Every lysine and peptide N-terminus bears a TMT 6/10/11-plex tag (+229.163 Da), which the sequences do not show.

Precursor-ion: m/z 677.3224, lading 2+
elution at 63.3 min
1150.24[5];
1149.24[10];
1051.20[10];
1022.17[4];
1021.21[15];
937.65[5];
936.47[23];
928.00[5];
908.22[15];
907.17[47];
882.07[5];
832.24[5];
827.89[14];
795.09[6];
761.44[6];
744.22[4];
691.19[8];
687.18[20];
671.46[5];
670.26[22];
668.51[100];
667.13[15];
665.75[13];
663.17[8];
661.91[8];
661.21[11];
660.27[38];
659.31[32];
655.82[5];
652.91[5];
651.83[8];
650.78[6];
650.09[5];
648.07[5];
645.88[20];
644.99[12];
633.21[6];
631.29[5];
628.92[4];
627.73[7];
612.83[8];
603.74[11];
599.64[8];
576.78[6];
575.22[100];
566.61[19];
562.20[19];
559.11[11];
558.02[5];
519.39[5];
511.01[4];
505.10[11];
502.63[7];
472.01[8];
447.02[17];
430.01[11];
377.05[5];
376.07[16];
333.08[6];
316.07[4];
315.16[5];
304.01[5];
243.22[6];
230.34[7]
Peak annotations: 333.08 (y2 +QW), 447.02 (y3 +N), 667.13 (y5 +GY), 795.09 (y6 +Q), 472.01 (b2 +NQ), 559.11 (b3 +S), 687.18 (b4 +Q), 744.22 (b5 +G), 907.17 (b6 +Y), 1021.21 (b7 +N), 1149.24 (b8 +Q), 430.01 (y3-NH3), 650.09 (y5-NH3), 670.26 (b4-NH3), 668.51 (p-H2O 2+), 671.46 (b4-NH3 M+1), 908.22 (b6 M+1), 1022.17 (b7 M+1), 1150.24 (b8 M+1)
First choice: NQSQGYNQW
Confidence in the match: confident, 99%
Formula: C56[13C]4H85N16[15N]O19
Calculated mass: 1352.6312 Da
Mass error: -0.7 ppm
Bond coverage: 7 of 8
Organism: Homo sapiens
Cleavage: one end was not made by the enzyme
Order not shown by the fragments: N1-Q2

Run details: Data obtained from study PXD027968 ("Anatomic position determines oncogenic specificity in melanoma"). Sample origin: Homo sapiens. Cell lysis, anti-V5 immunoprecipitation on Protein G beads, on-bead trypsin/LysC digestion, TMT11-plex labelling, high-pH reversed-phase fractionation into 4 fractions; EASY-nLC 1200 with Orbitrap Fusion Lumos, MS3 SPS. Experimental condition: strain: WM3918; material: melanoma cells; genotype: CRKL overexpression; extract: anti-V5 immunoprecipitation; multiplexed groups: V5-tagged CRKL bait (6 replicates) and untagged CRKL control (5 replicates). Proteolytic enzyme: trypsin. Peptides were fragmented with CID and the spectra were recorded on Orbitrap Fusion Lumos. The fragment scans are low resolution (about ±0.5 m/z).